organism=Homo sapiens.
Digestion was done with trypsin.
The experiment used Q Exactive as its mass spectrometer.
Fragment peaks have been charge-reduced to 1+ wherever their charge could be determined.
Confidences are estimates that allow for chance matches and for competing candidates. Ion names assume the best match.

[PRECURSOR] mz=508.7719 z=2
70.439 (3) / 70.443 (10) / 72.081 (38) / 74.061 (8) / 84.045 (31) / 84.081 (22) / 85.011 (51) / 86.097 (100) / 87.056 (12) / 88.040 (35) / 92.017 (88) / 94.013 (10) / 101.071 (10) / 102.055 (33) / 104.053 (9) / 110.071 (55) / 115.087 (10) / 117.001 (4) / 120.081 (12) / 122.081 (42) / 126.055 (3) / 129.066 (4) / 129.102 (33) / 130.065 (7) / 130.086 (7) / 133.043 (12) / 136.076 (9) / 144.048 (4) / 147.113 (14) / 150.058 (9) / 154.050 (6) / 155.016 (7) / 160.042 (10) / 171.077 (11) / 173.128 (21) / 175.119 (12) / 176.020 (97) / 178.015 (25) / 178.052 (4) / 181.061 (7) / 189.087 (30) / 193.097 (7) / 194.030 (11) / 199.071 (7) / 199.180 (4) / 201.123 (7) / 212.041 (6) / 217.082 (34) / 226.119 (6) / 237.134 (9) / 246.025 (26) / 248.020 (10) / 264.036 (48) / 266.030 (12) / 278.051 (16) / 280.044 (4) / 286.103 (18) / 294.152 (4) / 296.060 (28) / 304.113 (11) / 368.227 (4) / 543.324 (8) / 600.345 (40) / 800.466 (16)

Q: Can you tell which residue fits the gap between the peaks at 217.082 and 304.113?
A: Taking the difference yields 87.031, in agreement with serine (S), residue mass 87.032.

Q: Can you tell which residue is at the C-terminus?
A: R (arginine).

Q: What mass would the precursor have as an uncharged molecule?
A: In daltons, 1015.529, from (m/z − 1.00728) × 2.

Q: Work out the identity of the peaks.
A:
74.06 → immonium T
84.05 → immonium E-18
86.10 → immonium L/I
102.06 → immonium E
175.12 → y1
189.09 → a2
199.07 → b2-18
217.08 → b2
286.10 → b3-18
304.11 → b3
368.23 → y3-17
543.32 → y5
600.35 → y6
800.47 → y8

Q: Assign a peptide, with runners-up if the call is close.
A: SESIGGTPIR
ID confidence: secure

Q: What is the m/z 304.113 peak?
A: It is b3 at m/z 304.113: the first 3 residues (SES), charge 1+.